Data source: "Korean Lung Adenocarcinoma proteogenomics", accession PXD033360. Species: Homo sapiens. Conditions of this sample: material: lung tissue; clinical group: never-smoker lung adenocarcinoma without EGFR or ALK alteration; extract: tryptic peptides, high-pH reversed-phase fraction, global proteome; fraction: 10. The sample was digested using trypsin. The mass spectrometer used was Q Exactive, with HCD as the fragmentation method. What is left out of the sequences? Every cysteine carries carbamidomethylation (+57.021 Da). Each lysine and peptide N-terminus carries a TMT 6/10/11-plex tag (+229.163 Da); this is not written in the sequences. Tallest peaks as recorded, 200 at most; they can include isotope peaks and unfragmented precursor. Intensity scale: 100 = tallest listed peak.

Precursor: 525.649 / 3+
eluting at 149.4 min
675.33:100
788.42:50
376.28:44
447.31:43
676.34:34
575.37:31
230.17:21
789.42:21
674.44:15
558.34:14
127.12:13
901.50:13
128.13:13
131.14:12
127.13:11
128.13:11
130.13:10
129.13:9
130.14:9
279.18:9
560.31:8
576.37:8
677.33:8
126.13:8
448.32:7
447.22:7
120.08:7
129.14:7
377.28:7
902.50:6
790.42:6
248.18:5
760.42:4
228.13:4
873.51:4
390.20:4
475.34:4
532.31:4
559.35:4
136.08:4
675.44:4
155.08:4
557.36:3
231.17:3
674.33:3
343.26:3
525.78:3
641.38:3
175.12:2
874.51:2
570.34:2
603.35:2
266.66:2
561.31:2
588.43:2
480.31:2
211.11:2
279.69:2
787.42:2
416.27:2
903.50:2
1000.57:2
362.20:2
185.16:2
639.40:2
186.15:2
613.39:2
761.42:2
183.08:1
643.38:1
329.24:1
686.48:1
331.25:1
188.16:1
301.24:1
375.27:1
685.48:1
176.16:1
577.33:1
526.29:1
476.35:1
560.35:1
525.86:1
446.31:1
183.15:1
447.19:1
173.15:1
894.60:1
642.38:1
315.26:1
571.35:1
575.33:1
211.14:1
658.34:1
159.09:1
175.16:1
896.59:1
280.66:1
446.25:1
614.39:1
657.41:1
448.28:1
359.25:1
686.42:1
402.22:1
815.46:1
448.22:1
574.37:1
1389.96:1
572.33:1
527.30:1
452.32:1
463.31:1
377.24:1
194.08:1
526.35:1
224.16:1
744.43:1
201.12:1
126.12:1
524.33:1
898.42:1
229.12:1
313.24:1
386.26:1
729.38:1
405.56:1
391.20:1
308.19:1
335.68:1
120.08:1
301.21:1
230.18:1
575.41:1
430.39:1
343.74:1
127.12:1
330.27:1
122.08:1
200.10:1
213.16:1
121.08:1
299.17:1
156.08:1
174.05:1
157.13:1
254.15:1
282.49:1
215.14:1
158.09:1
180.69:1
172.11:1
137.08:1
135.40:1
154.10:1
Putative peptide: CGLDLIVQAK
Match confidence: secure
Mods: only the fixed ones | Intensity explained: 84% | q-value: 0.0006 | From protein: Probable ATP-dependent RNA helicase DDX20 (DDX20, Q9UHI6)
Peak identities: 126.12 reporter ion, 126.13 reporter ion, 127.12 reporter ion, 127.12 reporter ion, 127.13 reporter ion, 128.13 reporter ion, 128.13 reporter ion, 129.13 reporter ion, 129.14 reporter ion, 130.13 reporter ion, 130.14 reporter ion, 131.14 reporter ion, 172.11 internal-QA-28, 185.16 internal-IV-28, 200.10 internal-QA, 201.12 internal-LD-28, 213.16 internal-IV, 224.16 y2(2+), 228.13 internal-VQ, 229.12 internal-LD, 230.17 tag ion, 231.17 tag ion isotope, 299.17 internal-VQA, 359.25 y1-17, 362.20 a1, 376.28 y1, 377.28 y1 isotope, 390.20 b1, 391.20 b1 isotope, 447.22 b2, 447.31 y2, 448.22 b2 isotope, 448.32 y2 isotope, 532.31 a3, 557.36 y3-18, 558.34 y3-17, 559.35 y3-17 isotope, 560.31 b3, 560.35 y3-17 2nd isotope, 561.31 b3 isotope, 575.37 y3, 576.37 y3 isotope, 657.41 y4-17, 674.44 y4, 675.33 b4, 675.44 y4 isotope, 676.34 b4 isotope, 677.33 b4 2nd isotope, 760.42 a5, 761.42 a5 isotope, 788.42 b5, 789.42 b5 isotope, 790.42 b5 2nd isotope, 873.51 a6, 874.51 a6 isotope, 901.50 b6, 902.50 b6 isotope, 903.50 b6 2nd isotope, 1000.57 b7